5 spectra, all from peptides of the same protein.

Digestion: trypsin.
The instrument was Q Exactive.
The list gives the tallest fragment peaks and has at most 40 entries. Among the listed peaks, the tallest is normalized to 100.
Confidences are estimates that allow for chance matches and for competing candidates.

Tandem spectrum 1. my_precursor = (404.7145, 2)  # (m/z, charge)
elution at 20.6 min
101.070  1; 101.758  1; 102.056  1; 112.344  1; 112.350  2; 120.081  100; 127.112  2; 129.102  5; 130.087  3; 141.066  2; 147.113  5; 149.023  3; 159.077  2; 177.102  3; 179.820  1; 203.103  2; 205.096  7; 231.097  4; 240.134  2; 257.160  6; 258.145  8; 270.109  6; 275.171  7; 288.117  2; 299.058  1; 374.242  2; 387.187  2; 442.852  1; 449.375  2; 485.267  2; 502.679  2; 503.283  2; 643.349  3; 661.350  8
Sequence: FGTEVQK
P(correct): 0.99
Fragment annotation:
- 101.070: imm(Q)
- 102.056: imm(E)
- 120.081: imm(F)
- 129.102: y1-H2O
- 130.087: y1-NH3
- 141.066: int. GT-H2O
- 147.113: y1
- 159.077: int. GT
- 177.102: a2
- 203.103: int. TE-CO
- 205.096: b2
- 231.097: int. TE
- 257.160: y2-H2O
- 258.145: y2-NH3
- 270.109: int. GTE-H2O
- 275.171: y2
- 288.117: int. GTE
- 374.242: y3
- 387.187: int. GTEV
- 485.267: y4-H2O
- 503.283: y4
- 643.349: y6-H2O
- 661.350: y6

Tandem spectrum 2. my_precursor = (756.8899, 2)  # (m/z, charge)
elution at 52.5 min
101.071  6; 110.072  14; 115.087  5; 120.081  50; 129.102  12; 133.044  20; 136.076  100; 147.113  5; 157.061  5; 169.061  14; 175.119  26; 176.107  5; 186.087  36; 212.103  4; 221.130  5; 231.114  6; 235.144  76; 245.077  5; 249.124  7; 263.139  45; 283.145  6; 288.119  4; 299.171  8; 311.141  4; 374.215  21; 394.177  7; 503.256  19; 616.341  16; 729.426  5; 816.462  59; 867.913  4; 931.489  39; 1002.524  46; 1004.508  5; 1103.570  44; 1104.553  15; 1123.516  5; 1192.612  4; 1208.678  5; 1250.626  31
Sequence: VYFTADSLIEAQR
P(correct): 0.99
Fragment annotation:
- 101.071: imm(Q)
- 120.081: imm(F)
- 136.076: imm(Y)
- 175.119: y1
- 221.130: int. FT-CO
- 231.114: int. FT-H2O
- 235.144: a2
- 249.124: int. FT
- 263.139: b2
- 283.145: int. YF-CO
- 288.119: int. TAD
- 311.141: int. YF
- 374.215: y3
- 503.256: y4
- 616.341: y5
- 729.426: y6
- 816.462: y7
- 931.489: y8
- 1002.524: y9
- 1103.570: y10
- 1250.626: y11

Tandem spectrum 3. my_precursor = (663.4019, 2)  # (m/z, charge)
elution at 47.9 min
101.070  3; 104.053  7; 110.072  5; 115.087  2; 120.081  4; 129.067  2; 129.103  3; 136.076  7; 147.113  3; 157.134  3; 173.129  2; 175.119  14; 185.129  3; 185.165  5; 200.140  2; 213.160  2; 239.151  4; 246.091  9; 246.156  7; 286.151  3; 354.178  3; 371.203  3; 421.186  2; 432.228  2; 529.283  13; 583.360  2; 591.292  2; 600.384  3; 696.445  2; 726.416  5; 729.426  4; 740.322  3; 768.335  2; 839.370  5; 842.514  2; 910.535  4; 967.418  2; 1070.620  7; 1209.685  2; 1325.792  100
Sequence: VRDLIEIAIQR
P(correct): 0.99
Fragment annotation:
- 101.070: imm(Q)
- 175.119: y1
- 239.151: b2-NH3
- 286.151: y2-NH3
- 354.178: b3-NH3
- 371.203: b3
- 583.360: y5-NH3
- 600.384: y5
- 726.416: b6
- 729.426: y6
- 842.514: y7
- 910.535: b8
- 1070.620: y9
- 1209.685: y10-NH3
- 1325.792: prec

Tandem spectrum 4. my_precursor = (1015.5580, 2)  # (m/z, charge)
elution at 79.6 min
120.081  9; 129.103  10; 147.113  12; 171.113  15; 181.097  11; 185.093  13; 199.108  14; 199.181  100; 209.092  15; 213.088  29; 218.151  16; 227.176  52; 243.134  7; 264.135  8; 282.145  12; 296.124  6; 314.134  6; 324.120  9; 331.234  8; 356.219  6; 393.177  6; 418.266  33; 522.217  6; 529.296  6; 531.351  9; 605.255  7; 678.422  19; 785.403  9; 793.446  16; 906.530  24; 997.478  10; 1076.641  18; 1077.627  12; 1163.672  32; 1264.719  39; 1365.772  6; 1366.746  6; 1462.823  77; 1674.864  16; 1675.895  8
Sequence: LIEPDPTTSGLLDFISLAK
P(correct): 0.99
Fragment annotation:
- 120.081: imm(F)
- 129.103: y1-H2O
- 147.113: y1
- 171.113: int. GL
- 181.097: int. PT-H2O
- 185.093: int. PD-CO
- 199.108: int. PT
- 199.181: a2
- 213.088: int. PD
- 218.151: y2
- 227.176: b2
- 243.134: int. IE
- 296.124: int. DPT-H2O
- 314.134: int. DPT
- 331.234: y3
- 356.219: b3
- 418.266: y4
- 531.351: y5
- 678.422: y6
- 793.446: y7
- 906.530: y8
- 1076.641: y10
- 1163.672: y11
- 1264.719: y12
- 1365.772: y13
- 1462.823: y14

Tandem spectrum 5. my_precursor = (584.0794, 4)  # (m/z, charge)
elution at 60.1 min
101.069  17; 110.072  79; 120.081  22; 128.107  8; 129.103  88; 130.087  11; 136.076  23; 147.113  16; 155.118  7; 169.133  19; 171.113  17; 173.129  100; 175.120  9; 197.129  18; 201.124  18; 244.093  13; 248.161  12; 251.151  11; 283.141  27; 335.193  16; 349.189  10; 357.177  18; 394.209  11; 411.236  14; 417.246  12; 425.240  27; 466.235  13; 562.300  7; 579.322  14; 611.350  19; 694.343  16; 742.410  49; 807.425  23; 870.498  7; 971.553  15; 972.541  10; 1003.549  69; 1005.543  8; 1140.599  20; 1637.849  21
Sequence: TVKPGQLNEILHPVIDIMSTK
P(correct): 0.99
Fragment annotation:
- 110.072: imm(H)
- 129.103: y1-H2O
- 130.087: y1-NH3
- 147.113: y1
- 169.133: int. PV-CO
- 173.129: a2
- 197.129: int. PV
- 201.124: b2
- 244.093: int. NE
- 248.161: y2
- 251.151: int. LH
- 283.141: int. PGQ
- 335.193: y3
- 357.177: int. LNE
- 411.236: int. KPGQ
- 425.240: int. PVID
- 466.235: y4
- 579.322: y5
- 611.350: b6
- 694.343: y6
- 807.425: y7
- 1003.549: y9
- 1140.599: y10

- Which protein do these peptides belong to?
  Pyruvate, phosphate dikinase (TPE_0041, S6A7R4, Treponema pedis).

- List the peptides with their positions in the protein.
  FGTEVQK (72-78), TVKPGQLNEILHPVIDIMSTK (348-368), VYFTADSLIEAQR (388-400), LIEPDPTTSGLLDFISLAK (499-517), VRDLIEIAIQR (811-821).

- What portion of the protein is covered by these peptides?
  They cover 7% of the protein, 71 of its 976 residues.